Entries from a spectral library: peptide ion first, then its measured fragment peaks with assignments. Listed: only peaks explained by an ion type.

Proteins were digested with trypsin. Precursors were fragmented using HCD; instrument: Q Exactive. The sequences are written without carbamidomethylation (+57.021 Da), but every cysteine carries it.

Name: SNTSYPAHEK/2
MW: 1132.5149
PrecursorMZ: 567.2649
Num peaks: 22
110.072 190 imm H
129.103 219 y1-H2O
130.087 297 y1-NH3
136.076 210 imm Y
147.113 462 y1
174.088 77 a2
185.056 137 b2-NH3
202.083 589 b2
258.146 112 y2-H2O
267.109 102 int. HE
276.157 132 y2
285.120 114 b3-H2O
303.131 116 b3
372.153 126 b4-H2O
413.216 231 y3
435.198 141 int. PAHE
457.723 81 y8-H2O++
558.754 90 parent-NH3++
581.305 999 y5
744.370 341 y6
831.402 380 y7
932.450 361 y8
Posterior probability: 99%

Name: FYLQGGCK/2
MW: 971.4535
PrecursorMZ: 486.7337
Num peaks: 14
101.071 103 imm Q
120.081 694 imm F
129.103 134 y1-H2O
133.043 121 imm C(cam)
136.076 999 imm Y
147.113 138 y1
283.144 658 a2
307.143 79 y2
311.139 207 b2
421.188 339 y4
532.219 216 y5-NH3
549.247 202 y5
662.330 610 y6
825.395 181 y7
Posterior probability: 99%